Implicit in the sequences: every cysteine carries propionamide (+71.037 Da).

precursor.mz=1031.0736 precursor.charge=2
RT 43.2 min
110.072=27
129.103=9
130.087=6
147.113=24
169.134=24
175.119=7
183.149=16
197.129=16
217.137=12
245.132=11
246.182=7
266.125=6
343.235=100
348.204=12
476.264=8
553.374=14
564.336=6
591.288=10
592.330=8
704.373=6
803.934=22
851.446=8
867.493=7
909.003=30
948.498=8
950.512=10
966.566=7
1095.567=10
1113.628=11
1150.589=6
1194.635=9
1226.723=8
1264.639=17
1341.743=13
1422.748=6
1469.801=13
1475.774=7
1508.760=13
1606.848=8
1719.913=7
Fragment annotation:
147.113	y1 +K
246.182	y2 +V
343.235	y3 +P
553.374	y5 +PI
867.493	y8 +EAN
966.566	y9 +V
1113.628	y10 +F
1226.723	y11 +L
1341.743	y12 +D
1469.801	y13 +Q
1606.848	y14 +H
803.934	y14²⁺
909.003	y16²⁺ +PL
245.132	b2 +LM
592.330	b5 +PLH
948.498	b8 +QDL
1095.567	b9 +F
1194.635	b10 +V
1508.760	b13 +EAN
129.103	y1-H2O
130.087	y1-NH3
851.446	b15-NH3²⁺
217.137	a2
564.336	a5
169.134	int(PV-CO)
197.129	int(PV)
266.125	int(HQ)
348.204	int(PLH)
476.264	int(PLHQ)
591.288	int(PLHQD)
704.373	int(PLHQDL)
110.072	Imm-H
Top hit: LMPLHQDLFVEANPIPVK
Certainty: fairly confident
Modifications: none; Molecular formula: C96H153N23O25S; Measured neutral mass: 2060.133 Da; Stretches of unproven order: L1-M2, P3-L4, E11-N13, P14-I15

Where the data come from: Proteolytic enzyme: trypsin. Measurements were performed with Q Exactive as the instrument.